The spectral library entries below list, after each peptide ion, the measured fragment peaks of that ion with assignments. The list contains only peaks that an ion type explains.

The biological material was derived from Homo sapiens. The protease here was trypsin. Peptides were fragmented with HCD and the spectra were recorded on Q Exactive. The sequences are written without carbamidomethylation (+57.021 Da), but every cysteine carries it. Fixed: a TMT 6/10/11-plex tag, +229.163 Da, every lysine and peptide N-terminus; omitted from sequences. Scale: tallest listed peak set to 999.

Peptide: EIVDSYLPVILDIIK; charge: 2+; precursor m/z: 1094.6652
[
mz:136.076, I:76, ann:immonium Y
mz:169.134, I:117, ann:int PV-CO
mz:183.150, I:42, ann:int LP-CO
mz:197.129, I:184, ann:int PV
mz:211.145, I:25, ann:int LP
mz:230.171, I:616, ann:intact tag
mz:310.214, I:184, ann:int LPV
mz:331.219, I:186, ann:a1
mz:342.203, I:107, ann:int ILD
mz:359.214, I:748, ann:b1
mz:376.277, I:740, ann:y1
mz:423.297, I:63, ann:int LPVI
mz:444.303, I:209, ann:a2
mz:472.298, I:573, ann:b2
mz:489.361, I:403, ann:y2
mz:538.325, I:269, ann:int PVILD
mz:543.371, I:57, ann:a3
mz:571.367, I:332, ann:b3
mz:602.445, I:548, ann:y3
mz:651.410, I:125, ann:int PVILDI
mz:686.394, I:999, ann:b4
mz:717.473, I:219, ann:y4
mz:745.431, I:54, ann:a5
mz:755.416, I:154, ann:b5-H2O
mz:773.426, I:558, ann:b5
mz:830.562, I:206, ann:y5
mz:908.496, I:325, ann:a6
mz:918.477, I:232, ann:b6-H2O
mz:936.490, I:669, ann:b6
mz:943.643, I:98, ann:y6
mz:1021.578, I:104, ann:a7
mz:1042.716, I:47, ann:y7
mz:1049.574, I:740, ann:b7
mz:1139.762, I:559, ann:y8
mz:1146.630, I:24, ann:b8
mz:1245.690, I:138, ann:b9
mz:1252.848, I:99, ann:y9
mz:1358.771, I:68, ann:b10
mz:1502.937, I:127, ann:y11
mz:1586.890, I:71, ann:b12
mz:1617.971, I:49, ann:y12
]
Certainty: 0.99

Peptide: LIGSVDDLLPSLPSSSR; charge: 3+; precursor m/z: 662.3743
[
mz:157.097, I:55, ann:int PS-CO
mz:158.092, I:20, ann:y1-NH3
mz:167.081, I:118, ann:int PS-H2O
mz:175.119, I:48, ann:y1
mz:185.092, I:112, ann:int PS
mz:201.123, I:13, ann:int SL
mz:215.103, I:23, ann:int VD
mz:230.170, I:86, ann:intact tag
mz:231.062, I:29, ann:int DD
mz:245.124, I:15, ann:y2-NH3
mz:254.113, I:25, ann:int PSS-H2O
mz:262.150, I:16, ann:y2
mz:267.137, I:24, ann:y5^2
mz:272.123, I:19, ann:int PSS
mz:280.165, I:73, ann:int LPS-H2O
mz:298.176, I:34, ann:int LPS
mz:315.259, I:42, ann:a1
mz:330.130, I:28, ann:int VDD
mz:332.156, I:14, ann:y3-NH3
mz:343.254, I:171, ann:b1
mz:349.182, I:19, ann:y3
mz:359.156, I:29, ann:int GSVD
mz:415.721, I:46, ann:y8^2
mz:428.343, I:21, ann:a2
mz:436.215, I:34, ann:y4
mz:456.338, I:175, ann:b2
mz:513.360, I:103, ann:b3
mz:515.258, I:27, ann:y5-H2O
mz:516.241, I:111, ann:y5-NH3
mz:533.268, I:447, ann:y5
mz:572.396, I:23, ann:a4
mz:582.381, I:96, ann:b4-H2O
mz:600.392, I:260, ann:b4
mz:629.325, I:16, ann:y6-NH3
mz:646.351, I:79, ann:y6
mz:671.465, I:35, ann:a5
mz:681.450, I:26, ann:b5-H2O
mz:699.460, I:100, ann:b5
mz:715.372, I:14, ann:y7-H2O
mz:733.384, I:139, ann:y7
mz:812.425, I:81, ann:y8-H2O
mz:813.417, I:55, ann:y8-NH3
mz:814.487, I:118, ann:b6
mz:830.436, I:944, ann:y8
mz:911.503, I:18, ann:b7-H2O
mz:929.514, I:999, ann:b7
mz:943.518, I:35, ann:y9
mz:1014.602, I:34, ann:a8
mz:1042.598, I:209, ann:b8
mz:1127.693, I:13, ann:a9
mz:1155.679, I:47, ann:b9
]
Certainty: 0.99

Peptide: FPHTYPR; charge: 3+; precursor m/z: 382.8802
[
mz:120.081, I:75, ann:immonium F
mz:136.076, I:89, ann:immonium Y
mz:158.092, I:76, ann:y1-NH3
mz:175.119, I:311, ann:y1
mz:207.124, I:22, ann:int PH-CO
mz:230.170, I:542, ann:intact tag
mz:235.118, I:67, ann:int PH
mz:255.145, I:234, ann:y2-NH3
mz:272.172, I:228, ann:y2
mz:306.179, I:41, ann:b3^2
mz:328.169, I:34, ann:y5-H2O^2
mz:347.698, I:38, ann:b4-H2O^2
mz:349.244, I:196, ann:a1
mz:356.702, I:27, ann:b4^2
mz:376.876, I:77, ann:p-H2O^3
mz:377.238, I:999, ann:b1
mz:435.235, I:92, ann:y3
mz:474.292, I:38, ann:b2
mz:518.273, I:34, ann:y4-H2O
mz:536.282, I:324, ann:y4
mz:611.351, I:25, ann:b3
mz:655.334, I:29, ann:y5-H2O
]
Certainty: 0.99